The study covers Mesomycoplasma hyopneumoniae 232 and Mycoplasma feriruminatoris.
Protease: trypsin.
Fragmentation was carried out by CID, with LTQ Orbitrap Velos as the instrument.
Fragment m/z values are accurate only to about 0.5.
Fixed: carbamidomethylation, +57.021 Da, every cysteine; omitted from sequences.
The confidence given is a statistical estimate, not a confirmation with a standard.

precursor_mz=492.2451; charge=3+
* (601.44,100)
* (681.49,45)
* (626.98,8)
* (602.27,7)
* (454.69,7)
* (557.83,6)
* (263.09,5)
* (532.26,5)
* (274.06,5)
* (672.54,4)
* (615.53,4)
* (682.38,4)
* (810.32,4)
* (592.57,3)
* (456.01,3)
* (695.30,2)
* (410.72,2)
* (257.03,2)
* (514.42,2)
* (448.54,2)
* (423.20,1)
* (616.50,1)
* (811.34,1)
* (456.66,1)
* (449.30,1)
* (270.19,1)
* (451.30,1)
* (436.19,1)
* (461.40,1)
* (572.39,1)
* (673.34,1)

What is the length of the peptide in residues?
12 residues in total.

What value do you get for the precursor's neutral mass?
In daltons, 1473.713, from (m/z − 1.00728) × 3.

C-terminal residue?
Residue: arginine (R).

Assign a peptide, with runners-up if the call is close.
ICSSRPEWNVAR (0.99)

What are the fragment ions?
274.06 -> b2, 454.69 -> y11^3+, 557.83 -> y9^2+, 601.44 -> y10^2+, 615.53 -> b10^2+, 681.49 -> y11^2+